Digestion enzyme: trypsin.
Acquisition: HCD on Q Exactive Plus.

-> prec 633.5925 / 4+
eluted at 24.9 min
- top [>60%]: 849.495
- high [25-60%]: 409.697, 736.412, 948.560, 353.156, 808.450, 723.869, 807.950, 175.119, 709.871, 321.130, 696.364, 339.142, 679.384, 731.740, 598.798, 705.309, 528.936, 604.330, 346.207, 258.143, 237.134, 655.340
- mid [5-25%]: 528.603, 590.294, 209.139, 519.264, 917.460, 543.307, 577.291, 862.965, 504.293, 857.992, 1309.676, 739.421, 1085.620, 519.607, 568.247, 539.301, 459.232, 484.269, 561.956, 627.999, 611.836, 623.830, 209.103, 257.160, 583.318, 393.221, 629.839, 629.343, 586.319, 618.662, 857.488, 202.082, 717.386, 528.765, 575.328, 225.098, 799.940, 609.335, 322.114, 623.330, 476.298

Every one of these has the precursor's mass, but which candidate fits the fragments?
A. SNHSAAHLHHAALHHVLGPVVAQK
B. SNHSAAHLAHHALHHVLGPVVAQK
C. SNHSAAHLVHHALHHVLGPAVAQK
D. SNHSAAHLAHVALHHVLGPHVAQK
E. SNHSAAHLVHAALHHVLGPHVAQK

Chosen: E (SNHSAAHLVHAALHHVLGPHVAQK). Matched b and y ion counts: 11 for A, 11 for B, 14 for C, 22 for D and 26 for E.

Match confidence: confident
Matched peaks:
202.082	b2
209.103	int. AH
209.139	int. VH-CO
225.098	int. HS
237.134	int. VH
257.160	y2-H2O
258.143	y2-NH3
321.130	b3-H2O
322.114	b3-NH3
339.142	b3
346.207	y3
353.156	b7++
393.221	int. AAHL
409.697	b8++
459.232	b9++
528.603	b15+++
528.936	b15+++ M+1
543.307	y10++
568.247	b6
590.294	b12-NH3++
598.798	b12++
611.836	y11++
629.343	precursor-NH3++++
655.340	b13++
679.384	y6
696.364	b20+++
705.309	b7
723.869	b14++
731.740	y21+++
736.412	y7
739.421	y14++
807.950	y15++
808.450	y15++ M+1
849.495	y8
857.488	y16++
917.460	b9
948.560	y9
1085.620	y10
1309.676	b13